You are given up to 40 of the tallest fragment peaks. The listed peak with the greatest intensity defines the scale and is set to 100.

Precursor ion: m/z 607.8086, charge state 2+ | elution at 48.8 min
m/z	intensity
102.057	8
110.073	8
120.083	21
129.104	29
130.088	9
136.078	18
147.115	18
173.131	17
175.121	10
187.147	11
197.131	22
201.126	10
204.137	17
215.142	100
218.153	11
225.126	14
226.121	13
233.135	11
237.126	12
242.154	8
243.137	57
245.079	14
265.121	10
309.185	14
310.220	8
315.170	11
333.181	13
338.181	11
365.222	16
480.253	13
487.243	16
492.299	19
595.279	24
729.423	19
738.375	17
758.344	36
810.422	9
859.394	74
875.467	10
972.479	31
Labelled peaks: 147.115 y(1), 218.153 y(2), 365.222 y(3), 480.253 y(4), 595.279 y(5), 758.344 y(6), 859.394 y(7), 972.479 y(8), 243.137 b(2), 129.104 y(1)-H2O, 130.088 y(1)-NH3, 201.126 y(2)-NH3, 225.126 b(2)-H2O, 102.057 a(1), 215.142 a(2), 237.126 int TY-CO, 265.121 int TY, 120.083 imm(F), 136.078 imm(Y)
Potential peptides:
1) ELITYDDFAK	0.99
Modifications: none; Elemental formula: C56H83N11O19; Theoretical neutral mass: 1213.5867 Da; Matched intensity: 65%; Bonds covered: 8 of 9; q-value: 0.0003; Measured neutral mass: 1213.603 Da; Order not shown by the fragments: E1-L2

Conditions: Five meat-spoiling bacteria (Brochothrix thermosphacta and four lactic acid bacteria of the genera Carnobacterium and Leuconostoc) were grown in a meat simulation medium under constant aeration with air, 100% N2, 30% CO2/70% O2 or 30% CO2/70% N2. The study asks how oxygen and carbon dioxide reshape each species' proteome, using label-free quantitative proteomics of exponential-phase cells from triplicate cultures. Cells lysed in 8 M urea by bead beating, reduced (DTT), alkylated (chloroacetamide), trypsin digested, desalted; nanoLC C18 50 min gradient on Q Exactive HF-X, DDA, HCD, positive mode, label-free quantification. Sample details: material: bacterial cells; medium: meat simulation medium; time: exponential growth phase. For digestion, trypsin was used. Instrument = Q Exactive HF-X; fragmentation = HCD.